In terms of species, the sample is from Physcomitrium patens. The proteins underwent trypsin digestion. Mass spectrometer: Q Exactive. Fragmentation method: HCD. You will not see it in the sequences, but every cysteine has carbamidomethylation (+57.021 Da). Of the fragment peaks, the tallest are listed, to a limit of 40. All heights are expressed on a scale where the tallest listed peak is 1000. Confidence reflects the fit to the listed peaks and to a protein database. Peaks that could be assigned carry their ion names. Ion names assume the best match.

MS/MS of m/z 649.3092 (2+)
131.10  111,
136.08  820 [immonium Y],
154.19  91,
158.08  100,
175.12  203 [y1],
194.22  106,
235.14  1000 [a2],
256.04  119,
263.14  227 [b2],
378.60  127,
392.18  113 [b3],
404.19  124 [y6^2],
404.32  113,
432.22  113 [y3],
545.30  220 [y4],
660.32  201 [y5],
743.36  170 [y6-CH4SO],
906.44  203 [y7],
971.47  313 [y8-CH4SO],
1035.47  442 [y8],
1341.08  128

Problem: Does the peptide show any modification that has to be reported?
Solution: Yes, record oxidation on M5.

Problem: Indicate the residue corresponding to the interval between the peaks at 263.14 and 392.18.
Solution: A difference of 129.04 is observed; it matches glutamate (E), residue mass 129.04.

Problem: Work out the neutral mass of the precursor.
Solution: Take the m/z, subtract 1.00728, multiply what remains by 2, and you get 1296.604 Da.

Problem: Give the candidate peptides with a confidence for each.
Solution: YVEVM(ox)DLQER
Match confidence: high, 99%

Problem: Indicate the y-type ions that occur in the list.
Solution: y1, y3, y4, y5, y6, y7 and y8.

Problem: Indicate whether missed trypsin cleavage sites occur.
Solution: No site was missed.

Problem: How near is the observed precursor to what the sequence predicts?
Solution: The expected m/z is 649.3083, making the error +1.4 ppm.

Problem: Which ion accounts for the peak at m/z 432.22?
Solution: The peak at m/z 432.22 is assigned to y3, which represents the last 3 residues (QER), charge 1+.